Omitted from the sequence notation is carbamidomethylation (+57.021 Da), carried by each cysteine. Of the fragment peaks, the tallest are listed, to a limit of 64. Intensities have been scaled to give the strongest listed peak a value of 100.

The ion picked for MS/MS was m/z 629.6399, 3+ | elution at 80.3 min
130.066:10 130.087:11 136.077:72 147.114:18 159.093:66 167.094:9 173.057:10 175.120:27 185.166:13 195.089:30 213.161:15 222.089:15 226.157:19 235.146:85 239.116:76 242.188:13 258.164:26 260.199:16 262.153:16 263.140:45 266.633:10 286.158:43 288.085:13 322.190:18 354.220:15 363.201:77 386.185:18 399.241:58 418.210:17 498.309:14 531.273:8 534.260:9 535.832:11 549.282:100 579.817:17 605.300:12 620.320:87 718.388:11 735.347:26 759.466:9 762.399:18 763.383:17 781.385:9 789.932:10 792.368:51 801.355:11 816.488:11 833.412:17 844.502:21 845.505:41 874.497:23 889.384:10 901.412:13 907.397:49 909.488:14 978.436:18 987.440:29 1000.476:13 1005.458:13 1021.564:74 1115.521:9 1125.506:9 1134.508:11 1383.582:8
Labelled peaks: 136.077 -> imm Y; 159.093 -> imm W; 173.057 -> DG internal; 175.120 -> y1; 235.146 -> a2; 242.188 -> LK internal; 262.153 -> y2; 263.140 -> b2; 266.633 -> y4-17^2+; 288.085 -> DGD internal; 363.201 -> y3; 531.273 -> y4-18; 534.260 -> KEEF internal; 549.282 -> y4; 620.320 -> y5; 735.347 -> y6; 792.368 -> y7; 889.384 -> y8-18; 907.397 -> y8; 978.436 -> y9; 1125.506 -> y10; 1383.582 -> y12
Match: VYLKEEFADGDAWTSR (near certain, 99%)
Modified residues: none; Molecular formula: C85H123N21O28; Monoisotopic mass: 1885.8846 Da; Precursor error: +7.0 ppm; Backbone bonds with an ion: 12 of 15; Measured neutral mass: 1885.898 Da

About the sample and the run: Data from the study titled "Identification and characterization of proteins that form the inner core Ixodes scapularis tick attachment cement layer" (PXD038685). Species in the dataset: Ixodes scapularis and Oryctolagus cuniculus. Experimental condition: extract: urea protein extract, trypsin digest. Peptides were produced with trypsin as the protease. What were the spectra measured on? Q Exactive HF.